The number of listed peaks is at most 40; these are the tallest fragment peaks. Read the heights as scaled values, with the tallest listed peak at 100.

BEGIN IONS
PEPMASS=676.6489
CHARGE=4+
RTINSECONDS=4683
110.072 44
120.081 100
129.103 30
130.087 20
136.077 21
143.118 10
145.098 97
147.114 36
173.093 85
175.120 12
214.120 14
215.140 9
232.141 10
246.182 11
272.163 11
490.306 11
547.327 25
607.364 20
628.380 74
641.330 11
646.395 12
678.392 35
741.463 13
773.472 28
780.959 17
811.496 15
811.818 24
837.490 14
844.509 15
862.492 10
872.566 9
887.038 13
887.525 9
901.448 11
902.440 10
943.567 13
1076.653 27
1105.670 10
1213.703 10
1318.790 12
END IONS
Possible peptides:
1. TAVNPLLRGVEVGLAHGFLLVGPFVK (0.45)
2. TAVNPLLRGVEVGLAHGFLIVGPFVK (0.45)
Measured neutral mass: 2702.566 Da
Fragment annotation, assuming the first:
110.072: imm. H
120.081: imm. F
129.103: y1-H2O
130.087: y1-NH3
145.098: a2
147.114: y1
173.093: b2
214.120: int(VN)
246.182: y2
272.163: b3
490.306: y4
547.327: y5
607.364: y11^2
646.395: y6
773.472: y22^3
811.496: y23^3
844.509: y24^3
872.566: y8
1076.653: y10
1213.703: y11

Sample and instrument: The peptides come from proteins digested with trypsin. Fragmentation by HCD.